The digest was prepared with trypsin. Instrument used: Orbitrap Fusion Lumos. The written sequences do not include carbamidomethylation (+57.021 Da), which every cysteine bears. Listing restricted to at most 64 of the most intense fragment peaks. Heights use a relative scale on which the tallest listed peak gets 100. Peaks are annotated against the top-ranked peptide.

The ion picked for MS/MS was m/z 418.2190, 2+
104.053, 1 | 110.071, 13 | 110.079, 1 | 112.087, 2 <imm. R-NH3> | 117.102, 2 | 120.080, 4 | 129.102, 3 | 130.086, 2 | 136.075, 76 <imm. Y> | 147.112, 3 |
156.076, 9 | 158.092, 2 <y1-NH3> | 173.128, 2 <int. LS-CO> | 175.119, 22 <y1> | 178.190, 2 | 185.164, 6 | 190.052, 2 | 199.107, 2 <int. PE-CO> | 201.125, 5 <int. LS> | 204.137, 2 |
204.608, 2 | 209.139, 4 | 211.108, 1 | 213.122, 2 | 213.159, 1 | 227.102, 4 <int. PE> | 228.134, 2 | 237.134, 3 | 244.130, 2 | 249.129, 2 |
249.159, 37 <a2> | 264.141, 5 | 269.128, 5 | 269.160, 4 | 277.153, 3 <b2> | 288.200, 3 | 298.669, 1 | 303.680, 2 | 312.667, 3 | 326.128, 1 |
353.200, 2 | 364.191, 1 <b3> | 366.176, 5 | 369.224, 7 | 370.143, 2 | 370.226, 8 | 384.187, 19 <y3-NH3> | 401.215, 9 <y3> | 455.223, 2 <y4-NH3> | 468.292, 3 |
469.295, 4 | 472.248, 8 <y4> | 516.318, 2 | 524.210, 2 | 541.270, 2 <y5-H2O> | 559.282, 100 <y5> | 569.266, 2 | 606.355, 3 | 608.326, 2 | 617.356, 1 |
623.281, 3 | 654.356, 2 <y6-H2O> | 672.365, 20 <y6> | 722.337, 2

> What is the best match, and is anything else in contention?
YLSAPER
Confidence: 95%

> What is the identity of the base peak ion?
Ion y5 is the peak at m/z 559.282: the last 5 residues (SAPER), charge 1+.

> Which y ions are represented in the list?
y1, y3, y4, y5 and y6.

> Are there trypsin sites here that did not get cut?
None were missed.

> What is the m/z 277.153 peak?
The signal at m/z 277.153 corresponds to b2, namely the first 2 residues (YL), charge 1+.